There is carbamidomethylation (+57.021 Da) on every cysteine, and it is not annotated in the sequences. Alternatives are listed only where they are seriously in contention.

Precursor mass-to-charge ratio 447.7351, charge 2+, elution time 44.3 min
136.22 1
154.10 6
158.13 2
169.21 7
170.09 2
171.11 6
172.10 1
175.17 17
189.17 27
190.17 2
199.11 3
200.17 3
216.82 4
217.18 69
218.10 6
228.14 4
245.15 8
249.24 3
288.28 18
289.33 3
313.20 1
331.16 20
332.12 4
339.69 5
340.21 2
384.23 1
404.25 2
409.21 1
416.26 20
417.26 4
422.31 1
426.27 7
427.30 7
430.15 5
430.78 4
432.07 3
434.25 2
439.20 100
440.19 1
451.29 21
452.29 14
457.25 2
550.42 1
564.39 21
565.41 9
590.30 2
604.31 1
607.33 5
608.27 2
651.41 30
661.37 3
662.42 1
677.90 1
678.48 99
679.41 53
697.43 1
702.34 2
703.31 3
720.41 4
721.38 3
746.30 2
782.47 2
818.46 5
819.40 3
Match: SENLYLR
Est. probability: 99%
Other possibilities: -
Mods: none; Formula: C39H63N11O13; Theoretical neutral mass: 893.4607 Da; Share of listed intensity explained: 76%; Bonds covered: 5 of 6; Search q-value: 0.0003; Species: Prymnesium parvum; Residues the ladder does not order: S1-E2
Ion assignments: 439.20 parent-H2O++, 678.48 y5, 217.18 b2, 679.41 y5 iso1, 189.17 a2, 564.39 y4, 451.29 y3, 416.26 a4, 331.16 b3, 288.28 y2, 175.17 y1, 565.41 y4 iso1, 427.30 b4-NH3, 426.27 b4-H2O, 607.33 b5, 720.41 b6, 661.37 y5-NH3, 199.11 b2-H2O, 703.31 b6-NH3, 590.30 b5-NH3, 434.25 y3-NH3, 608.27 b5 iso1, 662.42 y5-NH3 iso1

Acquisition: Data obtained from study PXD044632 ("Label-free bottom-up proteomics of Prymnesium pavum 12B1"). Organism(s): Prymnesium parvum. Experimental condition: strain: 12B1; material: lyophilized cell pellet; extract: tryptic peptides (urea/SDS lysate). Proteins were subjected to digestion with trypsin. These are CID spectra acquired on Orbitrap Fusion. Low-resolution MS/MS; allow 0.5 m/z on fragment masses.